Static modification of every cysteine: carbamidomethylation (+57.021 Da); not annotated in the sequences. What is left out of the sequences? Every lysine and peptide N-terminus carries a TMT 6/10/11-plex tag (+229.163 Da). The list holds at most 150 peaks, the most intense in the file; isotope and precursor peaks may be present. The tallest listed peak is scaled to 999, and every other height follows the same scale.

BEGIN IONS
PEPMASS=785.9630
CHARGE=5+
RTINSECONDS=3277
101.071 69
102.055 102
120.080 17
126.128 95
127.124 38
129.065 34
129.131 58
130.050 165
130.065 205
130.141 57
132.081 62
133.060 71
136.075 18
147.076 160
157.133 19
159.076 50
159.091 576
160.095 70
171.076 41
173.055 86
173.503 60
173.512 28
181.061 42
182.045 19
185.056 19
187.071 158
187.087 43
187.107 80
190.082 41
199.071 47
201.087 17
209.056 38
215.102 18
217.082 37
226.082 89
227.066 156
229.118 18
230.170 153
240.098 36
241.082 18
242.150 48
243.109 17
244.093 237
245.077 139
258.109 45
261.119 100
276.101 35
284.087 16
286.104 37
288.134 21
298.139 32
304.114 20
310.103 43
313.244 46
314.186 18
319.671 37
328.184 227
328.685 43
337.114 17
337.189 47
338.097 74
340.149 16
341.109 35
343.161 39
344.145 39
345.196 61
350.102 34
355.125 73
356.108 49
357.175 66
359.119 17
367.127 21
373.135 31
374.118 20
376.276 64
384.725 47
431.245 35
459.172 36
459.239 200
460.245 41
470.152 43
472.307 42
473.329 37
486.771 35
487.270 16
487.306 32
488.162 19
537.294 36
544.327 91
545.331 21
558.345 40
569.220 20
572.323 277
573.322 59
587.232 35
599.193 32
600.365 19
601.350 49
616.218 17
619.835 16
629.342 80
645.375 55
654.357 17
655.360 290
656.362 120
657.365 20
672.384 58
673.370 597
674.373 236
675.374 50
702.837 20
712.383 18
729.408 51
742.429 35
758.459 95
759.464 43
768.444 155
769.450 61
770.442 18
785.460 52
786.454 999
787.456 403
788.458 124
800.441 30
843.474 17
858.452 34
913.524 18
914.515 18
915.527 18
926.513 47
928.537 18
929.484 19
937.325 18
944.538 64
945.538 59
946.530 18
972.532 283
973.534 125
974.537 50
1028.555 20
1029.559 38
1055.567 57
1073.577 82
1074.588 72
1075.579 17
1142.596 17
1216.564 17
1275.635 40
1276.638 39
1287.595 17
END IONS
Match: DNLTLWTSDM(+15.99)QGDGEEQNKEALQDVEDENQ [90%]
Modified residues: oxidation on M10
Calculated monoisotopic mass: 3924.7849 Da
Error: -1.6 ppm
Cleavages seen: 9 of 29
Protein: 14-3-3 protein epsilon (YWHAE, P62258)
Order not fixed by the main ion series: L5-W6, S8-D9, M10-E28
Labelled peaks:
b4	673.37
imm W	159.09
b4-18	655.36
b6	972.53
b3	572.32
y2-17	244.09
b4 M+1	674.37
b2	459.24
y1	147.08
GE internal	187.07
ED-18 internal	227.07
b5-18	768.44
intact tag	230.17
ED internal	245.08
b6 M+1	973.53
b4-18 M+1	656.36
imm E	102.06
y2	261.12
reporter ion	126.13
a3	544.33
GD internal	173.06
b7	1073.58
DV-28 internal	187.11
b7 M+1	1074.59
imm W M+1	160.10
imm Q	101.07
LQD internal	357.18
a6	944.54
b1	345.20
b5-18 M+1	769.45
a6 M+1	945.54
b3 M+1	573.32
NKEA internal	672.38
reporter ion	129.13
reporter ion	130.14
b7-18	1055.57
a4	645.38
EQNK internal	729.41
GE-28 internal	159.08
b4 M+2	675.37
b6 M+2	974.54
NKE internal	601.35
EDE-18 internal	356.11
LQ internal	242.15
EQ internal	258.11
NK internal	472.31
b2 M+1	460.25
b9	1275.64
KEA internal	558.35
QDV internal	343.16
DVE internal	344.15
b9 M+1	1276.64
reporter ion	127.12
ED-28 internal	217.08
TSD-18 internal	286.10
EQ-18 internal	240.10
DVED internal	459.17
M(+15.99)Q internal	276.10
a2	431.25
DEN-18 internal	341.11
y1-18	129.07
SDM(+15.99) internal	350.10
KE internal	487.31
y3-17	373.14
WT internal	288.13
a3 M+1	545.33
EDE internal	374.12
b4-18 M+2	657.37
TSD internal	304.11
QNK internal	600.37
y4-17	488.16
VE internal	229.12
DV internal	215.10
DEN internal	359.12
y2-18	243.11
y5-18	616.22
EA internal	201.09
b8-18	1142.60

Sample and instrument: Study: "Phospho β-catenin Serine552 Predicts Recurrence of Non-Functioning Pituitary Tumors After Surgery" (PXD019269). Species: Homo sapiens. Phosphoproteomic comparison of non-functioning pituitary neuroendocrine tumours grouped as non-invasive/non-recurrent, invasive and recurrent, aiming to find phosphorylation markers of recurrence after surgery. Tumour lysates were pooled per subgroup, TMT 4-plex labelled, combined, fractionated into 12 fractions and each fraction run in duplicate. Conditions of this sample: material: pituitary tumour tissue; clinical group: non-functioning pituitary tumour; extract: TiO2 phosphopeptide enrichment; tmt channels: non-invasive/non-recurrent (126), invasive (127, 129), recurrent (130); fraction: bRPLC fraction 12. The digestion used trypsin. Spectra were recorded on LTQ Orbitrap using HCD fragmentation.